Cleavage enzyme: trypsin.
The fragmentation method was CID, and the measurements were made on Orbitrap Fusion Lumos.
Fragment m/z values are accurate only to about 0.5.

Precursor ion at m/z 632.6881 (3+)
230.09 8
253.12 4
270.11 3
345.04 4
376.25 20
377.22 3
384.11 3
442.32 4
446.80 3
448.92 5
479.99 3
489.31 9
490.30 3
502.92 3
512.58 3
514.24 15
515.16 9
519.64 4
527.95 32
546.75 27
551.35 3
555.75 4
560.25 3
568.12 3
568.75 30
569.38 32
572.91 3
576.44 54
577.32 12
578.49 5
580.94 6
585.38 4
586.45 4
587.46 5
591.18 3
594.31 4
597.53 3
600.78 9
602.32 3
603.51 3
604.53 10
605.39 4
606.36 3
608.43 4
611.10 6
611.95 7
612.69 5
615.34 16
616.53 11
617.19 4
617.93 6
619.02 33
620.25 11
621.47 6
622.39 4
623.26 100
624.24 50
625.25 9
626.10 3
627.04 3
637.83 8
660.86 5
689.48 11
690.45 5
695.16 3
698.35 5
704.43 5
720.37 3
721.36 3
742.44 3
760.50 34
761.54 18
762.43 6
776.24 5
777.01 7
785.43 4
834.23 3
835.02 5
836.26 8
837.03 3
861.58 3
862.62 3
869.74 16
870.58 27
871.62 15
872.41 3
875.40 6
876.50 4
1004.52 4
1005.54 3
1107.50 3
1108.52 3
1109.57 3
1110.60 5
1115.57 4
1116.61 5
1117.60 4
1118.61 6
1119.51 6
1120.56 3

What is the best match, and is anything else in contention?
(tmt)-DYDLREDAISIK(tmt) 0.99

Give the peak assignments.
- 376.25: y1
- 377.22: y1 iso1
- 489.31: y2
- 568.75: b7++
- 576.44: y3
- 577.32: y3 iso1
- 604.53: b8++
- 623.26: b3
- 624.24: b3 iso1
- 637.83: y9++
- 660.86: b9++
- 689.48: y4
- 690.45: y4 iso1
- 742.44: y5-H2O
- 760.50: y5
- 761.54: y5 iso1

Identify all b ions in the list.
b3, b7, b8 and b9.

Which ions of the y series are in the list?
y1, y2, y3, y4, y5 and y9.

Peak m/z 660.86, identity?
The peak at m/z 660.86 belongs to b9++, i.e. the first 9 residues (DYDLREDAI), charge 2+.

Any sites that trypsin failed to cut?
1, namely after R5.